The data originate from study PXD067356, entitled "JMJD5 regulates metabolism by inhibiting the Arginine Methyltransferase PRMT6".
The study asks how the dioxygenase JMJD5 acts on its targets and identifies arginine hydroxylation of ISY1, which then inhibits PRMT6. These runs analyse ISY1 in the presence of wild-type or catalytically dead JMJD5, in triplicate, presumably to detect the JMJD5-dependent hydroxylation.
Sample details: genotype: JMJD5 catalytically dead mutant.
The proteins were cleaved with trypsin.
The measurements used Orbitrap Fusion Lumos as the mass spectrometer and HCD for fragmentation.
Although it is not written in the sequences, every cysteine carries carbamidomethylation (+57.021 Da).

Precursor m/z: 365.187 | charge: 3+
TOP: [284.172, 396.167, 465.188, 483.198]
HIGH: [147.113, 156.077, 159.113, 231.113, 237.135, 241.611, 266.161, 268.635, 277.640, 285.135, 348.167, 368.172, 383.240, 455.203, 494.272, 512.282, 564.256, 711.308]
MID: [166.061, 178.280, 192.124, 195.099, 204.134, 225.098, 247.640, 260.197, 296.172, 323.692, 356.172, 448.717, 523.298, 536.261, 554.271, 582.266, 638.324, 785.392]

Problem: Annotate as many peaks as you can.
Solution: 147.11 [y1], 192.12 [y3^2+], 225.10 [int(HS)], 231.11 [a2], 237.14 [int(VH)], 247.64 [y4-H2O^2+], 266.16 [y2-H2O], 284.17 [y2], 285.14 [int(FH)], 368.17 [a3], 383.24 [y3], 396.17 [b3], 455.20 [a4], 465.19 [b4-H2O], 483.20 [b4], 494.27 [y4-H2O], 512.28 [y4], 554.27 [a5], 564.26 [b5-H2O], 582.27 [b5], 711.31 [b6]

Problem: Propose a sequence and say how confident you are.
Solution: (-17.03)-QFHSVEVHK (prob. 99%)

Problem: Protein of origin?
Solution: Protein Aster-A (GRAMD1A, Q96CP6, Homo sapiens), residues 672 to 680.

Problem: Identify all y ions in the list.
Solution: y1, y2, y3 and y4.

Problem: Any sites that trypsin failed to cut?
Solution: Missed sites: 0.